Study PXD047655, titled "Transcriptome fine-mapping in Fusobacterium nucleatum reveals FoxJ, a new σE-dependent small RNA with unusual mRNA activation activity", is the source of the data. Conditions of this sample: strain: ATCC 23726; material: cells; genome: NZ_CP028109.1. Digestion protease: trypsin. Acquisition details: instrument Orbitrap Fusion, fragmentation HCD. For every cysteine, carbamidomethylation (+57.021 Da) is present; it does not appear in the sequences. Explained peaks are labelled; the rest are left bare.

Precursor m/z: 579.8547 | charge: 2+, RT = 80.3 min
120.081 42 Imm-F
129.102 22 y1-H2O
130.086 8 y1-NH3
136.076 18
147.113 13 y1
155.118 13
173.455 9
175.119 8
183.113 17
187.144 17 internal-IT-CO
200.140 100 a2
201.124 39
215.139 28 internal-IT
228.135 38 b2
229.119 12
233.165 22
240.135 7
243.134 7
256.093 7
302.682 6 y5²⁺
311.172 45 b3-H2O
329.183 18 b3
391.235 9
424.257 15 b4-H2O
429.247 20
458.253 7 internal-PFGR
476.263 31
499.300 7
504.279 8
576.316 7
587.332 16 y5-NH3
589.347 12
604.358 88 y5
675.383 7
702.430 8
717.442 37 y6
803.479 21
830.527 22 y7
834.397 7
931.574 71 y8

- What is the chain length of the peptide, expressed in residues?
  The peptide has 10 residues.

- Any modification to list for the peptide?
  Negative.

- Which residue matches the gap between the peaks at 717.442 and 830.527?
  They sit 113.085 apart, and that matches leucine or isoleucine (L/I) (residue mass 113.084).

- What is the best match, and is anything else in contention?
  NITIIPFGRK
Confidence: confident

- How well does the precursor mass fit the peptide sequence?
  From the calculated m/z, 579.8533, an error of +2.4 ppm follows.

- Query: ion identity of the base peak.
  m/z 200.140, ion a2, the first 2 residues (NI), charge 1+, minus CO.

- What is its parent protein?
  ATP synthase gamma chain (atpG, Q8RGE1), residues 111 to 120.

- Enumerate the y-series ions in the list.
  y1, y5, y6, y7 and y8.